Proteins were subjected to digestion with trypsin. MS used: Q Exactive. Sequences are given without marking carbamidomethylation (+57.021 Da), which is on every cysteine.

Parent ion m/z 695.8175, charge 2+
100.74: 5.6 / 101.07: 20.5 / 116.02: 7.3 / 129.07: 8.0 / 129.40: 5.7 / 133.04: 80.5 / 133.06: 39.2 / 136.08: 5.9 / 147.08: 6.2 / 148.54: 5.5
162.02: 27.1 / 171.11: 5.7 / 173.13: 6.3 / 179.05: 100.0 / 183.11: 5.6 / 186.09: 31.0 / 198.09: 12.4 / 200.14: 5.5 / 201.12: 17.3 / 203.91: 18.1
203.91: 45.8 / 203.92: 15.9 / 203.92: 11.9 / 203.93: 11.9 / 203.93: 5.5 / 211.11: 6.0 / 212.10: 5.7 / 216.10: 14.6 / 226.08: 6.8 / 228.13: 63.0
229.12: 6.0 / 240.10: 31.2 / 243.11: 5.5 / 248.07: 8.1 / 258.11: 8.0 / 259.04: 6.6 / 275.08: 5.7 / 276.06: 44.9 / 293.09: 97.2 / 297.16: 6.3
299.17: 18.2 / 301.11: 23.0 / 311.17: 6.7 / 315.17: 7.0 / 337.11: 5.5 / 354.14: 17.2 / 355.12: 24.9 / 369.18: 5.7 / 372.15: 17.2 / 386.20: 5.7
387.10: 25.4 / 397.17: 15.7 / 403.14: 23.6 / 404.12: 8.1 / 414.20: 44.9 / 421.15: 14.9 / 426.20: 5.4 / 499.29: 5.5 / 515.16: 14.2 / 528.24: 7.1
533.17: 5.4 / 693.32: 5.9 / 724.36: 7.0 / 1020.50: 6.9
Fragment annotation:
ion	m/z
y1 +C	179.05
y2 +N	293.09
y3 +Q	421.15
b2 +IN	228.13
b3 +A	299.17
b4 +D	414.20
y2-H2O	275.08
y2-NH3	276.06
y3-H2O	403.14
y3-NH3	404.12
y4-NH3	533.17
b2-NH3	211.11
b4-NH3	397.17
b7-H2O	724.36
a2	200.14
a4	386.20
internal NTV-H2O	297.16
internal NAD	301.11
internal NTV	315.17
internal EQN-H2O	354.14
internal EQN	372.15
imm Q	101.07
imm C(cam)	133.04
Sequences that fit:
1. INADINTVEQNC	0.99
Modifications: only the fixed ones | Theoretical neutral mass: 1389.6194 Da | Error: +0.7 ppm | Bonds covered: 6 of 11 | Stretches of unproven order: I1-N2, I5-E9